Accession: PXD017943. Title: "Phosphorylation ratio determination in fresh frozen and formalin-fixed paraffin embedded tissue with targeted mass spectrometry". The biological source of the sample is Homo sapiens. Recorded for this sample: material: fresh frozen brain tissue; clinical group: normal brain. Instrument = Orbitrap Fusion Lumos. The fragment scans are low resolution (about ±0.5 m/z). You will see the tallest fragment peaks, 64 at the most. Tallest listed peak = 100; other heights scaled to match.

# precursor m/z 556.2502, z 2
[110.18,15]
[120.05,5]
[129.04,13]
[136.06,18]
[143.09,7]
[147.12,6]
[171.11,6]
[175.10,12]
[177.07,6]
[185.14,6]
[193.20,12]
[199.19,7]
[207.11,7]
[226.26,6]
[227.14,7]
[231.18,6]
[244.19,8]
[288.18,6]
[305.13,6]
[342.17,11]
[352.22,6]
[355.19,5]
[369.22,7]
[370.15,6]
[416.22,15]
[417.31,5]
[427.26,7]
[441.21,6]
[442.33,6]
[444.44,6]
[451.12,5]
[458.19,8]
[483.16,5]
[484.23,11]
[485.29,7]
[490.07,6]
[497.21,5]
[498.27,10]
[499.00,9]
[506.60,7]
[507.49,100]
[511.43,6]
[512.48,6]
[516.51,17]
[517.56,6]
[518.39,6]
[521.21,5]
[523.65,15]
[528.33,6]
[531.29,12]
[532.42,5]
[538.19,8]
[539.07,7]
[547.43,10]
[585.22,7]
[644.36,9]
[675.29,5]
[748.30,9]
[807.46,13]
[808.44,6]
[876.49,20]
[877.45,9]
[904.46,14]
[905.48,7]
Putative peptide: HS[Phospho]YIDLQR - almost certain
Share of listed intensity explained: 41% | Protein match: Protein FAM171A1 (FAM171A1, Q5VUB5) | Order not shown by the fragments: H1-S2, L6-Q7
Ion assignments:
[110.18,15] = none
[120.05,5] = none
[129.04,13] = none
[136.06,18] = imm. Y
[143.09,7] = none
[147.12,6] = none
[171.11,6] = none
[175.10,12] = y1
[177.07,6] = none
[185.14,6] = none
[193.20,12] = none
[199.19,7] = none
[207.11,7] = b2-H3PO4
[226.26,6] = none
[227.14,7] = none
[231.18,6] = none
[244.19,8] = none
[288.18,6] = none
[305.13,6] = b2
[342.17,11] = none
[352.22,6] = none
[355.19,5] = none
[369.22,7] = none
[370.15,6] = b3-H3PO4
[416.22,15] = y3
[417.31,5] = y3 isotope
[427.26,7] = none
[441.21,6] = none
[442.33,6] = none
[444.44,6] = none
[451.12,5] = none
[458.19,8] = none
[483.16,5] = b4-H3PO4
[484.23,11] = none
[485.29,7] = none
[490.07,6] = none
[497.21,5] = none
[498.27,10] = none
[499.00,9] = none
[506.60,7] = none
[507.49,100] = prec-H3PO4++
[511.43,6] = none
[512.48,6] = none
[516.51,17] = none
[517.56,6] = none
[518.39,6] = none
[521.21,5] = none
[523.65,15] = none
[528.33,6] = none
[531.29,12] = y4
[532.42,5] = y4 isotope
[538.19,8] = none
[539.07,7] = none
[547.43,10] = prec-H2O++
[585.22,7] = none
[644.36,9] = y5
[675.29,5] = none
[748.30,9] = none
[807.46,13] = y6
[808.44,6] = y6 isotope
[876.49,20] = y7-H3PO4
[877.45,9] = y7-H3PO4 isotope
[904.46,14] = none
[905.48,7] = none